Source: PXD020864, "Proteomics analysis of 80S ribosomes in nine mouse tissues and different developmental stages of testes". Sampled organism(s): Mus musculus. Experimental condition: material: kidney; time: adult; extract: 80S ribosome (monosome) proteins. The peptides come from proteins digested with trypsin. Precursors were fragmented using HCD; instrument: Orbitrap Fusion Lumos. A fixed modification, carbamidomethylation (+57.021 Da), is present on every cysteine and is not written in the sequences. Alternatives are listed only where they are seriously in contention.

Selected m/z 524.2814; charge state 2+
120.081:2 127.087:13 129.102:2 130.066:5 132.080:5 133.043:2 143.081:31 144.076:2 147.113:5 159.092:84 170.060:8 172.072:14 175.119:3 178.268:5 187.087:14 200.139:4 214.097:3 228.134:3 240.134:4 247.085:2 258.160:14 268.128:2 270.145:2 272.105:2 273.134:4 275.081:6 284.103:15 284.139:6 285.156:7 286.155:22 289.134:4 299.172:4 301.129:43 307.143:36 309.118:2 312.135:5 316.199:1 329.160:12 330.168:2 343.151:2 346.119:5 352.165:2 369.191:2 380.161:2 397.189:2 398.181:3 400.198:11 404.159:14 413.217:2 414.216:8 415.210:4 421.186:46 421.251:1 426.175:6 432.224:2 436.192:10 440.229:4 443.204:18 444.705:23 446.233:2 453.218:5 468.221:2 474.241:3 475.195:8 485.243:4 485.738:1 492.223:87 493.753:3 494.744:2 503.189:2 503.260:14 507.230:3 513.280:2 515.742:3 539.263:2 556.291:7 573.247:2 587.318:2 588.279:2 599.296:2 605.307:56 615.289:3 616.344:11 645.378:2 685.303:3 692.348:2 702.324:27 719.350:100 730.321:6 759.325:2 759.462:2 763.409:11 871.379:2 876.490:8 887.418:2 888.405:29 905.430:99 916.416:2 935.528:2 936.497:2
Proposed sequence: (+43.01)-QIFLGGVDR
Chance of being right: 0.40
Other contenders: none in contention
Matched peaks: imm. F 120.08, a1 144.08, b1 172.07, y1 175.12, b2-NH3 268.13, b2 285.16, b3-H2O 414.22, b3 432.22, y4 446.23, y5-H2O 485.24, y5 503.26, y6 616.34, y7 763.41, y8 876.49